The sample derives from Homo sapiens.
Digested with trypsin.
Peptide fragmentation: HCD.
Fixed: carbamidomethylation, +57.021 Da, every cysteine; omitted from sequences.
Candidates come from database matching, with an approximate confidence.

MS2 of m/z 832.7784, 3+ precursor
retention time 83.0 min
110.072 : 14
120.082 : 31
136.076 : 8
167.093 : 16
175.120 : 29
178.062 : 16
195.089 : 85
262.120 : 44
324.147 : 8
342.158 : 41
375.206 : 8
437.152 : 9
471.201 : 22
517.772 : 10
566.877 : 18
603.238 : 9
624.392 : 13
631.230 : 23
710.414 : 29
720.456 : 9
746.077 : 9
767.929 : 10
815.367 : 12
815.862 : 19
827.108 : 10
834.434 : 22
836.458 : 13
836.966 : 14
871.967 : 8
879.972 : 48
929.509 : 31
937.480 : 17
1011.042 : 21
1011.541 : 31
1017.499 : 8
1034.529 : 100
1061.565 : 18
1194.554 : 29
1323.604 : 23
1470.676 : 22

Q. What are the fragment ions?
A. 175.120 is y1 +R, 720.456 is y6, 566.877 is y9++ +KKR, 624.392 is y10++ +D, 710.414 is y12++ +GD, 767.929 is y13++ +D, 836.458 is y14++ +H, 879.972 is y15++ +S, 929.509 is y16++ +V, 1011.042 is y17++ +Y, 1061.565 is y18++ +T, 262.120 is b2 +FN, 375.206 is b3 +L, 827.108 is precursor-NH3+++, 110.072 is Imm-H, 120.082 is Imm-F, 136.076 is Imm-Y, 836.966 is y14++ M+1, 1011.541 is y17++ M+1

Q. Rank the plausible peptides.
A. FNLTYVSHDGDDKKRPVIVHR, confident